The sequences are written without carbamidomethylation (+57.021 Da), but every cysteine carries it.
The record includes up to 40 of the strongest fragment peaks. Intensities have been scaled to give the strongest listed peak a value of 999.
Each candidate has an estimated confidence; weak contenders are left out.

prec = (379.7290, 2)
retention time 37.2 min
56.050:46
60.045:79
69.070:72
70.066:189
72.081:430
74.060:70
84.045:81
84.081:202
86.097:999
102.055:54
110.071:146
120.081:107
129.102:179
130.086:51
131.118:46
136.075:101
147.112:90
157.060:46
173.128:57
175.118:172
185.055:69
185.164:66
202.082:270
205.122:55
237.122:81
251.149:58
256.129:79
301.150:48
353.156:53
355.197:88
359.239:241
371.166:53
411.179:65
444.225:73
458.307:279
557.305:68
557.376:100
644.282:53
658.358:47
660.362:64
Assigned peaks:
y1+	175.118
y3+	359.239
y4+	458.307
y5+	557.376
b2+	202.082
b3+	301.150
b2-NH3+	185.055
a1+	60.045
imm. V	72.081
imm. L/I	86.097
Call: SNVVIAR [0.90]
PTMs: none; Formula: C32H59N11O10; Calculated mass: 757.4446 Da; Mass error: -1.6 ppm; Intensity explained: 52%; Cleavages seen: 4 of 6

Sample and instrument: Species in the dataset: Macaca mulatta and Rattus norvegicus. Sample details: material: dorsolateral prefrontal cortex; time: 25.3 years of age; age group: aged; extract: heat-stable fraction, total lysate (unenriched). Proteins were proteolysed with trypsin. MS used: Q Exactive.